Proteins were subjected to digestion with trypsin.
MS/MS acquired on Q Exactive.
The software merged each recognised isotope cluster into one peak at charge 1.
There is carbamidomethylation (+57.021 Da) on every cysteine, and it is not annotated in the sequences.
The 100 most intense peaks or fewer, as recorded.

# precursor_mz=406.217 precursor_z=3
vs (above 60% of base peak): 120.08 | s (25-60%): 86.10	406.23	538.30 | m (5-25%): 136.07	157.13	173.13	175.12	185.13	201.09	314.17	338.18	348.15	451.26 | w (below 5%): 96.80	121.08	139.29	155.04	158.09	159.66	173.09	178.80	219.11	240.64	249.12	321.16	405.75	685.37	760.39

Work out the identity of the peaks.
{"86.10": "Imm-L/I", "120.08": "Imm-F", "121.08": "Imm-F M+1", "136.07": "Imm-Y", "157.13": "a2", "158.09": "y1-NH3", "173.09": "int. AE-CO", "175.12": "y1", "185.13": "b2", "201.09": "int. AE", "219.11": "int. FA", "314.17": "b3", "321.16": "y2-NH3", "338.18": "y2", "348.15": "int. AEF", "451.26": "y3", "538.30": "y4", "685.37": "y5"}

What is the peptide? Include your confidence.
LAEFAFSLYR
Probability: 99%

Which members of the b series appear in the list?
b2 and b3.

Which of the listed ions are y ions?
y1, y2, y3, y4 and y5.

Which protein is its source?
Alpha-1-antitrypsin (SERPINA1, P01009), residues 54 to 63.

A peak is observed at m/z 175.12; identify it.
That peak, m/z 175.12, is y1: the last residue (R), charge 1+.